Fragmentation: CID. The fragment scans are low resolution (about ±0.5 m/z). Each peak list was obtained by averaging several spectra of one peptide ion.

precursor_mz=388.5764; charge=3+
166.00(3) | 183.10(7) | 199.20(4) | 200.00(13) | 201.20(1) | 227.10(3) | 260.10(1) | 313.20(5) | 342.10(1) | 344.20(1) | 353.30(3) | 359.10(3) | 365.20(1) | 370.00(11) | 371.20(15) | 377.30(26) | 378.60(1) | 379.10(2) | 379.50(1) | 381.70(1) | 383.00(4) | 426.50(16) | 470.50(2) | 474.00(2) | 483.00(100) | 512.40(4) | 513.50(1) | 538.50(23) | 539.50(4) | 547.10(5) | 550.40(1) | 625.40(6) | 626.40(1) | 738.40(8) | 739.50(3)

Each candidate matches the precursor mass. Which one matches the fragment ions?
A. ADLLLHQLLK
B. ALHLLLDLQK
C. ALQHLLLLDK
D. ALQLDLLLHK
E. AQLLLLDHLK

Selected: E, AQLLLLDHLK.

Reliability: 99%
Peak assignments: 183.10 -> b2-NH3, 199.20 -> y3²⁺, 200.00 -> b2, 370.00 -> y6²⁺, 426.50 -> y7²⁺ or b4, 474.00 -> y8-H2O²⁺, 483.00 -> y8²⁺, 512.40 -> y4, 513.50 -> y4 13C, 547.10 -> y9²⁺, 625.40 -> y5, 626.40 -> y5 13C, 738.40 -> y6, 739.50 -> y6 13C